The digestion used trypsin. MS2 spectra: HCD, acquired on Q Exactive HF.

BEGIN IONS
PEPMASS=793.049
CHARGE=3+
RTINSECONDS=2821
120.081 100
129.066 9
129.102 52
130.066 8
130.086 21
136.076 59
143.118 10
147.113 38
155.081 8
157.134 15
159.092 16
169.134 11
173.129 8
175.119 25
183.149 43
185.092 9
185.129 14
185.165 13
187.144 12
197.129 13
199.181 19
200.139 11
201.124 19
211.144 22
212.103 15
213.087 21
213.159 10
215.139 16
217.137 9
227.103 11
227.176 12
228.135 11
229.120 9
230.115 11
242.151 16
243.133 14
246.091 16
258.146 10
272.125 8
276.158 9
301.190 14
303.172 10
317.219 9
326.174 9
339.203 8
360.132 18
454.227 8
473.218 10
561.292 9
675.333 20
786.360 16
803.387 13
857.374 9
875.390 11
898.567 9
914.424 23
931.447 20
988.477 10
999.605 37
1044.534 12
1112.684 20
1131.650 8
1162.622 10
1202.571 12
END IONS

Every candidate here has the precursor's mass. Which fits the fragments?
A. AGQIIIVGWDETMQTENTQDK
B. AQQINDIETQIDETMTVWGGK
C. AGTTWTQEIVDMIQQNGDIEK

Answer: C
Tally of matched b and y ions: 2 for A, 1 for B and 12 for C.

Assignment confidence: 99%
Labelled peaks: y_1 +K at 147.113 | y_2 +E at 276.158 | y_5 +GDI at 561.292 | y_6 +N at 675.333 | y_7 +Q at 803.387 | y_8 +Q at 931.447 | y_9 +I at 1044.534 | b_2 +AG at 129.066 | b_3 +T at 230.115 | b_8 at 875.390 | b_9 +I at 988.477 | b_11 +VD at 1202.571 | y_1-H2O at 129.102 | y_1-NH3 at 130.086 | y_2-H2O at 258.146 | y_2-NH3++ at 130.066 | y_7-NH3 at 786.360 | y_8-NH3 at 914.424 | b_3-H2O at 212.103 | b_8-H2O at 857.374 | Imm-W at 159.092